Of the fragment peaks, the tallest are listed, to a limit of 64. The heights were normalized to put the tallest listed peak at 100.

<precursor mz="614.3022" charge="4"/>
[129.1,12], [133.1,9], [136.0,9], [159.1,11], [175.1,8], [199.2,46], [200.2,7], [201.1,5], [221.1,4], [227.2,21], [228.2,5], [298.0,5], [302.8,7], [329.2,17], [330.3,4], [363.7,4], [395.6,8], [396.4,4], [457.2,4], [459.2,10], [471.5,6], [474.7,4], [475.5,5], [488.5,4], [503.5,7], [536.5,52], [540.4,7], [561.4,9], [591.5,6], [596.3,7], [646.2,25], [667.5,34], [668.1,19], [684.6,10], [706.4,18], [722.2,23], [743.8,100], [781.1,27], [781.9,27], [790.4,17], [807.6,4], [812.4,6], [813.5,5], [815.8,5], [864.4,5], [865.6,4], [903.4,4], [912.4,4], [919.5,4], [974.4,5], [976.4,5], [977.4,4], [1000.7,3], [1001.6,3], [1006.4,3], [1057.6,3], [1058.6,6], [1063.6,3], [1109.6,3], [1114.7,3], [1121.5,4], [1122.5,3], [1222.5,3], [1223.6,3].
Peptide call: ILIDIREYWMDSEGEM[+15.9949]KPGR
Assignment confidence: 0.99
Next best: none found
Mods: oxidation on M16
Calculated mass: 2453.1719 Da
Error: +3.2 ppm
Matched intensity: 50%
Bond coverage: 11 of 19
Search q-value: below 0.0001
Organism: Mus musculus
Observed mass: 2453.180 Da
Order not fixed by the main ion series: I3-D4, I5-M10, G14-E15, P18-G19
Peak identities: 136.0: Y immonium, 159.1: W immonium, 175.1: y1, 199.2: a2, 227.2: b2, 302.8: y5++, 329.2: y3, 457.2: y4, 561.4: y10++, 667.5: b10++ or y16+++, 706.4: b6-H2O, 743.8: y18+++, 781.1: y19+++, 790.4: y7, 919.5: y8, 1000.7: y16++, 1006.4: y9, 1063.6: b17++, 1114.7: y18++, 1121.5: y10, 1122.5: y10 isotope

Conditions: The sample comes from Mus musculus. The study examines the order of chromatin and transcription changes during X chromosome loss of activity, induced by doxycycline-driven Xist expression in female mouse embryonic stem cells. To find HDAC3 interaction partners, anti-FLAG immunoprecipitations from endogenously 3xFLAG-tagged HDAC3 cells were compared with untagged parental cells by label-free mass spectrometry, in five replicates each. The sample: strain: TX1072 female embryonic stem cell line or derived clone; material: embryonic stem cell nuclear extract; extract: anti-FLAG immunoprecipitation, on-bead digest. Digestion: trypsin. MS instrument: Orbitrap Fusion | fragmentation: HCD. The fragment scans are low resolution (about ±0.5 m/z).